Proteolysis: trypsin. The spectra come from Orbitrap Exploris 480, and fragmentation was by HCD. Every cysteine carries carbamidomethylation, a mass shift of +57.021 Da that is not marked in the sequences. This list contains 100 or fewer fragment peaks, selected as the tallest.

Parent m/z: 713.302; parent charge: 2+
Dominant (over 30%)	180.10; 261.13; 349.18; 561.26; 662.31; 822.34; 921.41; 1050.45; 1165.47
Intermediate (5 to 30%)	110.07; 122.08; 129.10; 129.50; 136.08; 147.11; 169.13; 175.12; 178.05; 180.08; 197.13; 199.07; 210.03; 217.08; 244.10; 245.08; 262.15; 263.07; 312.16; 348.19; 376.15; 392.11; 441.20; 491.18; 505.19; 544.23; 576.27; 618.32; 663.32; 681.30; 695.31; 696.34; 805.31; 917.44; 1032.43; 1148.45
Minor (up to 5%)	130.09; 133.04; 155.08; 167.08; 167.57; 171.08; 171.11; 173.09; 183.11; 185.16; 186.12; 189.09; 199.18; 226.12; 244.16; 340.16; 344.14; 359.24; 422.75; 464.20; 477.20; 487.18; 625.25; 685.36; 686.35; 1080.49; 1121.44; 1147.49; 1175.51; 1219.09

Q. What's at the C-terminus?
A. R (arginine).

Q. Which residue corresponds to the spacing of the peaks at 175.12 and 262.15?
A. Measured gap 87.03 versus residue mass 87.03: a match to serine (S).

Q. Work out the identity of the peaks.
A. y1 175.12; y2 262.15; y3 349.18; y4 464.20; y5 561.26; y6 662.31; y7 822.34; y8 921.41; y9 1050.45; y10 1165.47; b2 261.13; b3 376.15; b4 505.19; y5-NH3 544.23; y7-NH3 805.31; y9-H2O 1032.43; y10-NH3 1148.45; b2-CH4SO 197.13; b3-CH4SO 312.16; b4-CH4SO 441.20; b4-H2O 487.18; a4 477.20; prec-CH4SO^2 681.30; int(DE-CO) 217.08; int(DE) 245.08; int(M(ox)D) 263.07; int(DEV) 344.14; int(M(ox)DE) 392.11; int(M(ox)DEV) 491.18; imm. C(cam) 133.04

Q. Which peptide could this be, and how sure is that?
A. LM(ox)DEVCTPDSSR
Posterior probability: 99%